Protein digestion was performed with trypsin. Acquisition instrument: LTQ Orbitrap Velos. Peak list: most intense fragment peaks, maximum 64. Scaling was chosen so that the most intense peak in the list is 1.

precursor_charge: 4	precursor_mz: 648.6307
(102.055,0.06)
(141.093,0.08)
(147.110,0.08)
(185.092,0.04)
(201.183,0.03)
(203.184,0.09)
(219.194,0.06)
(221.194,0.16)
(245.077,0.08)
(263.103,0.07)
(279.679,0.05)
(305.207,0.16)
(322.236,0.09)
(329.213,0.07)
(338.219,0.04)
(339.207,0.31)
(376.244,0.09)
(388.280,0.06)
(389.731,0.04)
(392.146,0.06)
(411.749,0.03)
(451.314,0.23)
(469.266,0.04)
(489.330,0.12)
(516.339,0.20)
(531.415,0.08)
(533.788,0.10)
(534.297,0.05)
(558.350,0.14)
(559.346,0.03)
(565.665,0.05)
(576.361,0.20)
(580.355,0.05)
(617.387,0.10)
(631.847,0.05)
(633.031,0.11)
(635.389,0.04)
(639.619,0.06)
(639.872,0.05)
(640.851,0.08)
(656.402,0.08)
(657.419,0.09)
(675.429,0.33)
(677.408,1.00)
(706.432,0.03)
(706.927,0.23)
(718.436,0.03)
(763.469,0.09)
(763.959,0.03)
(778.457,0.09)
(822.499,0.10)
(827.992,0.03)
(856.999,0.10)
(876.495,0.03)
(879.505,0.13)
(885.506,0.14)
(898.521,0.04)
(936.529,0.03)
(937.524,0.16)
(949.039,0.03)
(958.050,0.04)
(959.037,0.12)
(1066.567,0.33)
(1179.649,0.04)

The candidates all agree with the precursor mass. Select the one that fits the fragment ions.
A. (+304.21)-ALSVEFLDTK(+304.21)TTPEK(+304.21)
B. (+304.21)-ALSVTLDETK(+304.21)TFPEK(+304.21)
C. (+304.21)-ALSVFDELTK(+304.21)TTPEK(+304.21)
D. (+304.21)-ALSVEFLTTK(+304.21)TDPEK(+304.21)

(+304.21)-ALSVFDELTK(+304.21)TTPEK(+304.21), labeled C. Matching the b and y ions to the spectrum gives 17 for A, 10 for B, 23 for C and 10 for D.

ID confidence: 99%
Fragment matches: 102.055: imm(E), 245.077: DE internal, 263.103: FD internal, 339.207: y3^2+, 376.244: b1, 389.731: y4^2+, 451.314: y1, 489.330: b2, 558.350: b3-H2O, 576.361: b3, 580.355: y2, 656.402: y6^2+, 657.419: b4-H2O, 675.429: b4, 677.408: y3, 706.927: y7^2+, 763.469: y8^2+, 778.457: y4, 822.499: b5, 827.992: y9^2+, 856.999: b10^2+, 876.495: y10-H2O^2+, 879.505: y5, 885.506: y10^2+, 898.521: b11-H2O^2+, 937.524: b6, 949.039: b12-H2O^2+, 958.050: b12^2+, 959.037: y11^2+, 1066.567: b7, 1179.649: b8